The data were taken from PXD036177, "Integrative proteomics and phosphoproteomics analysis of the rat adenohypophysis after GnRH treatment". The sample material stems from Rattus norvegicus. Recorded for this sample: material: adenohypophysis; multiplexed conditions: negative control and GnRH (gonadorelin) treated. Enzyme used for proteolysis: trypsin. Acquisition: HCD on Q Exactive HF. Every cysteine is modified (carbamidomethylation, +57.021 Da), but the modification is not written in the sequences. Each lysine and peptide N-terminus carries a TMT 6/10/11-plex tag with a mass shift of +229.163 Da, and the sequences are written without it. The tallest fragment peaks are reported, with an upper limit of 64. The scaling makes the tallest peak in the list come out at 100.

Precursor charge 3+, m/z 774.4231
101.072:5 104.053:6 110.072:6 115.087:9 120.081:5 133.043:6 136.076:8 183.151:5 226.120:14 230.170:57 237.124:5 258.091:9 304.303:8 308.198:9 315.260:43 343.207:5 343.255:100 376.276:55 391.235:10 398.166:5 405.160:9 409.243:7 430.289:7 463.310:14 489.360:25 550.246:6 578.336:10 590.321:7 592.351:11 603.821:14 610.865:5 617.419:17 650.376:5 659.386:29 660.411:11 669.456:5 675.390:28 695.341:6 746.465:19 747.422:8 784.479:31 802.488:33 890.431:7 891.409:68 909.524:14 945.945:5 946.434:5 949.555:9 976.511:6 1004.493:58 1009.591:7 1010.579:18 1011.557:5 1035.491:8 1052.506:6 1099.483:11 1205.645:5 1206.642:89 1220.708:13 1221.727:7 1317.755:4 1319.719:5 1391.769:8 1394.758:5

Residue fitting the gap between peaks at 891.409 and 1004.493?
The two peaks differ by 113.084; this matches leucine or isoleucine (L/I), residue mass 113.084.

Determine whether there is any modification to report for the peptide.
No, none.

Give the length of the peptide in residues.
Residues: 16.

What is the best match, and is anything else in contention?
TVCGEDLPPLTYEQLK
Assignment confidence: 99%
Other candidates: n/a

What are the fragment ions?
b6 at 891.409, b7 at 1004.493, intact tag at 230.170, y1 at 376.276, y9^2 at 659.386, y2 at 489.360, y4 at 746.465, y6 at 1010.579, y3 at 617.419, y5 at 909.524, y8 at 1220.708, internal-LPP at 308.198, imm Y at 136.076, b3 at 590.321, internal-PPLT at 409.243, b2 at 430.289, imm C(cam) at 133.043, y9-H2O^2 at 650.376, imm Q at 101.072, y8^2 at 610.865, y9 at 1317.755
Likely also present: IPCFPIESK/2 at m/z 774.95, with y2 at 463.310, y3 at 592.351, y5 at 802.488, y6 at 949.555, y8 at 1206.642